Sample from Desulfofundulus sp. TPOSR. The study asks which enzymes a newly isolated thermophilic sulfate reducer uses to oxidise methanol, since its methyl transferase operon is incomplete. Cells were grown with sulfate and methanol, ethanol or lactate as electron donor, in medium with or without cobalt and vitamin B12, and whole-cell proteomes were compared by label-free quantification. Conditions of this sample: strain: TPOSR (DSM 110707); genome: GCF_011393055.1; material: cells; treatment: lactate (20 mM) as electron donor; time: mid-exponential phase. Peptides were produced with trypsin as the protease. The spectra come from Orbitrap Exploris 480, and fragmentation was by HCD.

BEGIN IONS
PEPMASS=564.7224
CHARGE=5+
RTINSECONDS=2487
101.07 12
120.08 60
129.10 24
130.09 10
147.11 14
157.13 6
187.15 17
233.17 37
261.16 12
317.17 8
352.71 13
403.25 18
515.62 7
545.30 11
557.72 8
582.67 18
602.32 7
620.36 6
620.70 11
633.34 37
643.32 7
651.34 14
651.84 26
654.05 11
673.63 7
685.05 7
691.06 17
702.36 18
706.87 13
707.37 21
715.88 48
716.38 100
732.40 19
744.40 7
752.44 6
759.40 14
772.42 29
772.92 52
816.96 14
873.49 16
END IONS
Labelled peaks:
y1 +K 147.11
y8++ 403.25
y14++ 752.44
y15++ +E 816.96
y16++ +L 873.49
y16+++ 582.67
y17+++ +L 620.36
y18+++ +T 654.05
b5 633.34
b5++ 317.17
b6 +V 732.40
b13++ 772.42
y1-H2O 129.10
y1-NH3 130.09
a2 157.13
immonium Q 101.07
immonium F 120.08
y17+++ isotope 620.70
b13++ isotope 772.92
Likeliest peptide: LARYEVQTLLEQVKDLDGAKFLAAK (confidence 90%)
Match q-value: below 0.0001
Precursor neutral mass: 2818.576 Da
Residues whose order the peaks leave open: L1-E5, Q12-V13, K14-D17, G18-A24